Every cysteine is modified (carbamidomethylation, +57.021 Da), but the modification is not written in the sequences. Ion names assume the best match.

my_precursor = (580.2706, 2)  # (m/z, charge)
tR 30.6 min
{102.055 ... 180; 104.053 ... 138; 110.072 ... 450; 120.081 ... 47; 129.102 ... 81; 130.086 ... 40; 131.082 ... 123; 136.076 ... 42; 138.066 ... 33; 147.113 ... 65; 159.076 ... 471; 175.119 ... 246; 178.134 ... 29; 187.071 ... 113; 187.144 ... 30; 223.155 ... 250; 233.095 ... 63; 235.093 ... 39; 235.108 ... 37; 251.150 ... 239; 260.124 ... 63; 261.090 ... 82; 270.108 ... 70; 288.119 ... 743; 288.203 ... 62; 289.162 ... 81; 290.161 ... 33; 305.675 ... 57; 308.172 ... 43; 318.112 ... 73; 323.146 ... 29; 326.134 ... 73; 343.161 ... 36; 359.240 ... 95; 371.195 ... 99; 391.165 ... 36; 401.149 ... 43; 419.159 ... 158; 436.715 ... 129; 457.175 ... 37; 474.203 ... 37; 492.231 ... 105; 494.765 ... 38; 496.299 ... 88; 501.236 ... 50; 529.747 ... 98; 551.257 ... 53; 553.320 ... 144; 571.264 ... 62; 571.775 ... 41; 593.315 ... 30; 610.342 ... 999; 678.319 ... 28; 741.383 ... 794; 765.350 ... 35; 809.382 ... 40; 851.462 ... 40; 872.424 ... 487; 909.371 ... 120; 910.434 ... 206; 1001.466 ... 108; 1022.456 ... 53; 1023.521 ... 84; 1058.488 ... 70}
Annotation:
y1 +R 175.12
y2 +I 288.20
y3 +A 359.24
y4 +H 496.30
y5 +G 553.32
y6 +G 610.34
y6++ 305.68
y7 +M 741.38
y7++ 371.20
y8 +M 872.42
y8++ 436.72
y9 +E 1001.47
y9++ 501.24
y10 +G 1058.49
y10++ 529.75
b2 +TG 159.08
b3 +E 288.12
b4 +M 419.16
y6-NH3 593.32
y9-H2O++ 492.23
b3-H2O 270.11
a2 131.08
a3 260.12
a4 391.17
parent-H2O++ 571.26
int(GE) 187.07
int(EM-CO) 233.10
int(EM) 261.09
int(GEM) 318.11
int(GGHA) 323.15
imm E 102.06
imm M 104.05
imm H 110.07
Proposed peptide: TGEMMGGHAIR, 99%
Elemental formula: C46H78N16O15S2; Calculated monoisotopic mass: 1158.5274 Da; Precursor error: -0.6 ppm; Share of listed intensity explained: 76%; Bonds covered: 10 of 10; Taxon: Homo sapiens; Measured neutral mass: 1158.527 Da

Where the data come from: Sample origin: Homo sapiens. Sample conditions: material: saliva; clinical group: healthy; fraction: 6. Fragmentation method: HCD.